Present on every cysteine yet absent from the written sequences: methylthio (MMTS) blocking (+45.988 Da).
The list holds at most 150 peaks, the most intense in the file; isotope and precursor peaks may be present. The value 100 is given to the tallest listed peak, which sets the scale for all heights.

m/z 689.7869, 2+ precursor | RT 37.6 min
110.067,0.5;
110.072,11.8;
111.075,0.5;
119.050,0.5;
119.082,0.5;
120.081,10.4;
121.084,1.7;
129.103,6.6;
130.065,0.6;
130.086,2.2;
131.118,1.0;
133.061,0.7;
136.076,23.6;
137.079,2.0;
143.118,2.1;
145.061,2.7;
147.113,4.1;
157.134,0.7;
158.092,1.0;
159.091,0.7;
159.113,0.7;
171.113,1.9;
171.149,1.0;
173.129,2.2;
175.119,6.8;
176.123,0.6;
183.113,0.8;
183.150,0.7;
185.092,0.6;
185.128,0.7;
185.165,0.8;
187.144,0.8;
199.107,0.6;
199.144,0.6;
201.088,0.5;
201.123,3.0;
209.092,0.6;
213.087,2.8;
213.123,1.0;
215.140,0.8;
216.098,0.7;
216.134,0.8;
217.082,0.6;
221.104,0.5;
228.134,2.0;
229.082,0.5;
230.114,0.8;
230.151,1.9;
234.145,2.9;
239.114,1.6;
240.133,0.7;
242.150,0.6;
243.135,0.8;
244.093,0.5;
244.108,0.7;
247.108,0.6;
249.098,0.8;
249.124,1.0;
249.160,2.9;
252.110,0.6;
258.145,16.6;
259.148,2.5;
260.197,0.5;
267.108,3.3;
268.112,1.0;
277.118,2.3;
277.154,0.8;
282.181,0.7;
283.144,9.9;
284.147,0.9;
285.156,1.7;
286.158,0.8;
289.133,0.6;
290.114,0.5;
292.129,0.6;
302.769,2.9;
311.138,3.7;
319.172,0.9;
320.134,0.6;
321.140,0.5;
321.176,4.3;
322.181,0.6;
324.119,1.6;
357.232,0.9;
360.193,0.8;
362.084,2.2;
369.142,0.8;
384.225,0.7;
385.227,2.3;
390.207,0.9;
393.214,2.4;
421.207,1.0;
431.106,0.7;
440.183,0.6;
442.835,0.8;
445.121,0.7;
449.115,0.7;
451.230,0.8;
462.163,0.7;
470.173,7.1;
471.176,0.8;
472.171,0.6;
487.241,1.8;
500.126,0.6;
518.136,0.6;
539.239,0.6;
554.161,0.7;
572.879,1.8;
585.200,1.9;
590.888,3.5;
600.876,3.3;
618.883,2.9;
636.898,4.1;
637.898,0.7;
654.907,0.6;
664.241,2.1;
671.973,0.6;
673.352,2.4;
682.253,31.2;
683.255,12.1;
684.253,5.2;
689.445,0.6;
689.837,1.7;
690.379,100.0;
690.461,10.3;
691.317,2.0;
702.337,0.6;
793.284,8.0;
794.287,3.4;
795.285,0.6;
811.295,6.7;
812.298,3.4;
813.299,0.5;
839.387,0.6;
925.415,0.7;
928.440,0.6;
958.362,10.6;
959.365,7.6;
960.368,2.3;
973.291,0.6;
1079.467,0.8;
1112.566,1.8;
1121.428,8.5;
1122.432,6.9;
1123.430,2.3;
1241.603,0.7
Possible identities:
#1 SGIYFEPDCSSK (firm, 99%)
Matched intensity: 52% | Source protein: Cathepsin L2 (CTSV, O60911) | Protein positions: 262-273 | Organism: Homo sapiens | Measured neutral mass: 1377.559 Da
Peak labels: 682.25 y6+, 136.08 imm. Y, 258.15 b3+, 683.26 y6+ 13C, 958.36 y8+, 120.08 imm. F, 283.14 int YF-CO, 1121.43 y9+, 793.28 y7-H2O+, 959.37 y8+ 13C, 470.17 y4+, 1122.43 y9+ 13C, 811.30 y7+, 129.10 y1-H2O+, 684.25 y6+ 13C2, 321.18 y3+, 147.11 y1+, 311.14 int YF, 812.30 y7+ 13C, 794.29 y7-H2O+ 13C, 234.15 y2+, 249.16 int IY-CO, 213.09 int PD, 145.06 b2+, 259.15 b3+ 13C, 393.21 a4+, 960.37 y8+ 13C2, 277.12 int FE, 1123.43 y9+ 13C2, 362.08 int PDC, 130.09 y1-NH3+, 143.12 int GI-CO, 664.24 y6-H2O+, 137.08 imm. Y 13C, 585.20 y5+, 171.11 int GI, 230.15 a3+, 121.08 imm. F 13C, 249.12 int FE-CO, 421.21 b4+, 284.15 int YF-CO 13C, 471.18 y4+ 13C, 277.15 int IY, 216.13 y2-H2O+, 449.12 int PDCS, 240.13 b3-H2O+, 795.29 y7-H2O+ 13C2, 322.18 y3+ 13C, 185.09 int PD-CO, 440.18 int YFE, 813.30 y7+ 13C2

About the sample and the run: The study covers Caenorhabditis elegans and Homo sapiens. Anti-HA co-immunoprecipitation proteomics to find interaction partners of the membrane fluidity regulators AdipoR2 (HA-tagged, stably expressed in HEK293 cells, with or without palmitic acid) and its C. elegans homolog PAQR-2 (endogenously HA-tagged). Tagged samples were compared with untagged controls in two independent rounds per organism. Sample details: strain: HEK293; material: cells; genotype: HA::AdipoR2 stable expression; extract: anti-HA immunoprecipitate; method: Q Exactive HF, HCD. Proteins were digested with trypsin. The data were collected using HCD fragmentation.